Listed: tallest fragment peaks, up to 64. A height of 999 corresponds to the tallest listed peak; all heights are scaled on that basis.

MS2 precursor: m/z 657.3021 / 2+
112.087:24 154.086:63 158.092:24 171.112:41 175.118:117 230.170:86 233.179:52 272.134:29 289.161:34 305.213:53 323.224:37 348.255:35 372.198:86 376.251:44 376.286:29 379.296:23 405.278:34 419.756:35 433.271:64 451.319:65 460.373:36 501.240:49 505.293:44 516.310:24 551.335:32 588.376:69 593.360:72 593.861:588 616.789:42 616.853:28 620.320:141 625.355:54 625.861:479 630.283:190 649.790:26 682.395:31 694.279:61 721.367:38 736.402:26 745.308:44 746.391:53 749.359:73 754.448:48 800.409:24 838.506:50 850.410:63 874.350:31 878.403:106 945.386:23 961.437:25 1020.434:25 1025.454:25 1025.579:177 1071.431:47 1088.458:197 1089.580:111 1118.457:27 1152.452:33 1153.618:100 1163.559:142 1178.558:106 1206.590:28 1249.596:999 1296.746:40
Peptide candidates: {"[TMTpro]-AEDEEM[Oxidation]NR": "90%"}
Theoretical neutral mass: 1312.5890 Da; Error: +0.5 ppm; Share of listed intensity explained: 23%; Bonds covered: 7 of 7; Observed mass: 1312.590 Da; Residues whose order the peaks leave open: none
Ions assigned:
112.087 R-NH3 immonium
158.092 y1-NH3
175.118 y1
272.134 y2-NH3
289.161 y2
305.213 cleaved tag
348.255 a1
372.198 y3-CH4SO
376.251 b1
501.240 y4-CH4SO
505.293 b2
620.320 b3
630.283 y5-CH4SO
694.279 y5
721.367 a4
745.308 y6-CH4SO
749.359 b4
850.410 a5
874.350 y7-CH4SO
878.403 b5
961.437 b6-CH4SO

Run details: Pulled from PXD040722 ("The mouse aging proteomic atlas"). Source organism: Mus musculus. The digestion used trypsin. Acquisition instrument: Orbitrap Fusion Lumos.